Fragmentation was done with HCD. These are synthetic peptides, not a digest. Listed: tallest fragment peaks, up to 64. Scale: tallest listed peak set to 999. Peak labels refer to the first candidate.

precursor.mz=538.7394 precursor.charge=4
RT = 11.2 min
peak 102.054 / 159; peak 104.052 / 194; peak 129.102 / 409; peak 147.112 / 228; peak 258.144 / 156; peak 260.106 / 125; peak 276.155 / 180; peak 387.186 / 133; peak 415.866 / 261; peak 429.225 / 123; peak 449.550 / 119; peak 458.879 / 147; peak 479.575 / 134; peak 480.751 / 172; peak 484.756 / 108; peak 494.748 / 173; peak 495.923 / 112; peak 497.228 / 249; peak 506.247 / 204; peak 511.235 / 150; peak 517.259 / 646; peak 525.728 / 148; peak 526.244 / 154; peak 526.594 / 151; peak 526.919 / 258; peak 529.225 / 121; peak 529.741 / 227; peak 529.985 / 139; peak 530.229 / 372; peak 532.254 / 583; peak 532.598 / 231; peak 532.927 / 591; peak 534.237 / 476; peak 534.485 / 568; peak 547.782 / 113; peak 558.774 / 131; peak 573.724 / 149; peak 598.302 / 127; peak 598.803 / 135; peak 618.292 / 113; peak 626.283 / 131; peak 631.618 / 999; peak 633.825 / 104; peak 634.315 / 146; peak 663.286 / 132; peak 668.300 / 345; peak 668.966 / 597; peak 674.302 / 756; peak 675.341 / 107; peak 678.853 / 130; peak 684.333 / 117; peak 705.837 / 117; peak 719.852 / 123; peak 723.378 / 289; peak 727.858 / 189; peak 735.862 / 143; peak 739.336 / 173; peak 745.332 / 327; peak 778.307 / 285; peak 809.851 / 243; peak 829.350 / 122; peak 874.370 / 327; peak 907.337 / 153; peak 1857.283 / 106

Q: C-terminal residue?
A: That is lysine (K).

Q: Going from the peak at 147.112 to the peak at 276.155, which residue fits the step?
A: Observed difference: 129.043. Matching residue: glutamate (E). Residue mass: 129.043.

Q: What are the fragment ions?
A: 147.112: y1 +K; 276.155: y2 +E; 534.237: y4 +EE; 663.286: y5 +E; 778.307: y6 +D; 907.337: y7 +E; 631.618: y15+++; 674.302: y16+++ +Q; 260.106: b2 +MQ; 494.748: b8++; 558.774: b9++ +Q; 415.866: b10+++ +E; 458.879: b11+++ +E; 745.332: b12++ +D; 497.228: b12+++; 809.851: b13++ +E; 874.370: b14++ +E; 129.102: y1-H2O; 258.144: y2-H2O; 387.186: y3-H2O; 573.724: y9-H2O++; 534.485: p-NH3++++; 102.054: E immonium; 104.052: M immonium

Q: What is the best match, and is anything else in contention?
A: MQGHRQLHQEEDEEEEK
How sure: high, 99%